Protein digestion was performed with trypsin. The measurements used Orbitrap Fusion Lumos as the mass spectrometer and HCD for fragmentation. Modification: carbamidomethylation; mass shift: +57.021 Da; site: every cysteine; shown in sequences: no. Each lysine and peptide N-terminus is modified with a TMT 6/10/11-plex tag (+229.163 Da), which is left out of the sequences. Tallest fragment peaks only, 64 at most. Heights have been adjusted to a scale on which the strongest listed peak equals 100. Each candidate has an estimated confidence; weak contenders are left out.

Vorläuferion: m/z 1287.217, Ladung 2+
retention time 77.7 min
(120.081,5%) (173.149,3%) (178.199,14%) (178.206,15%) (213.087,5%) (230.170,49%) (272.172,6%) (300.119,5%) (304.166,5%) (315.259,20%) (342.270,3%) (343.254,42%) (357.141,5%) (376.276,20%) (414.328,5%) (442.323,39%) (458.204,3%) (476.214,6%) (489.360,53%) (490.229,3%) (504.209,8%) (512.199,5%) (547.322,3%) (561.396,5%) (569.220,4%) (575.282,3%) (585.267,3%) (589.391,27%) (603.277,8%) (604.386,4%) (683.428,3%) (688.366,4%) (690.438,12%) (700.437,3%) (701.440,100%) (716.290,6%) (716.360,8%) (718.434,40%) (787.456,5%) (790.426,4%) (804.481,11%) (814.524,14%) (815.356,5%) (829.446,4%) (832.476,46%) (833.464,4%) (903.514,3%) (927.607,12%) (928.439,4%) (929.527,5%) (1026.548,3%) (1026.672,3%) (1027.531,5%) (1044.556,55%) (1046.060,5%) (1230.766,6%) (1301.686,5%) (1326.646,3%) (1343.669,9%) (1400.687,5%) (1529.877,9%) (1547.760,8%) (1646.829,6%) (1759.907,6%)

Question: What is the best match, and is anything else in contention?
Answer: IVFENPDPSDGFVLIPDLK
Reliability: 99%
Could also be: n/a

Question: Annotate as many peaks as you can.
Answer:
120.081,imm F
213.087,int PD
230.170,cleaved tag
300.119,int DPS
304.166,int GFV
315.259,a1+
343.254,b1+
357.141,int PSDG
376.276,y1+
414.328,a2+
442.323,b2+
489.360,y2+
490.229,int VFEN
504.209,int PSDGF
512.199,int PDPSD
561.396,a3+
569.220,int PDPSDG
589.391,b3+
603.277,int PSDGFV
604.386,y3+
683.428,y4-H2O+
690.438,a4+
701.440,y4+
718.434,b4+
804.481,a5+
814.524,y5+
832.476,b5+
927.607,y6+
929.527,b6+
1026.548,b7-H2O+
1026.672,y7+
1027.531,b7-NH3+
1044.556,b7+
1230.766,y9+
1326.646,b10-NH3+
1343.669,b10+
1400.687,b11+
1529.877,y12+
1547.760,b12+
1646.829,b13+
1759.907,b14+

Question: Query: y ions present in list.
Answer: y1, y2, y3, y4, y5, y6, y7, y9 and y12.

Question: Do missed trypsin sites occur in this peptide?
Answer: Missed sites: 0.

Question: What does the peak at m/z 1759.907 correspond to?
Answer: The identity of the m/z 1759.907 peak is b14+: the first 14 residues (IVFENPDPSDGFVL), charge 1+.

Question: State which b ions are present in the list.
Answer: b1, b2, b3, b4, b5, b6, b7, b10, b11, b12, b13 and b14.